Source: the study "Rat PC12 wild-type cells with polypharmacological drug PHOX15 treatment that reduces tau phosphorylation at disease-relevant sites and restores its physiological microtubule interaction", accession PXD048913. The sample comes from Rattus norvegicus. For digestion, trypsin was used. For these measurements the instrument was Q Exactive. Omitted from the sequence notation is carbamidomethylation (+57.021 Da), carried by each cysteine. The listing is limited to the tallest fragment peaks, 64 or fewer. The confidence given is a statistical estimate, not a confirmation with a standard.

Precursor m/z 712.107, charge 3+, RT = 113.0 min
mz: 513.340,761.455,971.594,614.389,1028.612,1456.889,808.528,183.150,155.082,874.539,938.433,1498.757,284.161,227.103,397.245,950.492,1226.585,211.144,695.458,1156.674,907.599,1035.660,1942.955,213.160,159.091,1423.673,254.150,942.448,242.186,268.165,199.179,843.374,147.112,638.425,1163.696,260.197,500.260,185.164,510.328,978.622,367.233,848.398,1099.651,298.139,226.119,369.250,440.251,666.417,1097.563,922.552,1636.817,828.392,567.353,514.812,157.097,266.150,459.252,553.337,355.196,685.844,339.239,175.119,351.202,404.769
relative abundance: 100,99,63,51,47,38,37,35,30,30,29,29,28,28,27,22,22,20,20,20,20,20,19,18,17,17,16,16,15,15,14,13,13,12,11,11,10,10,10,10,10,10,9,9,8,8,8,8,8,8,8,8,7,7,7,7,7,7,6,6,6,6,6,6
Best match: LKPSVIIGVAGAGPLFTPGVIK
Reliability: 98%
Modified residues: none; Monoisotopic mass: 2133.2925 Da; Bond coverage: 15 of 21; Species: Rattus norvegicus
Fragment annotation:
y_1+	147.11
internal GP	155.08
internal GV	157.10
internal PL-CO	183.15
internal VI-CO	185.16
internal PL	211.14
internal VI	213.16
internal AGP	226.12
b_2+	242.19
internal PGV	254.15
y_2+	260.20
internal PSV-H2O	266.15
internal GPL	268.17
internal PSV	284.16
b_3+	339.24
internal TPGV	355.20
internal PGVI	367.23
internal PSVI	397.25
b_8++	404.77
internal PSVII	510.33
y_5+	513.34
y_10++	514.81
internal PSVIIG	567.35
y_6+	614.39
b_6+	638.43
y_7+	761.46
b_8+	808.53
y_8+	874.54
b_9+	907.60
y_9+	971.59
y_10+	1028.61
b_11+	1035.66
y_11+	1099.65
y_12+	1156.67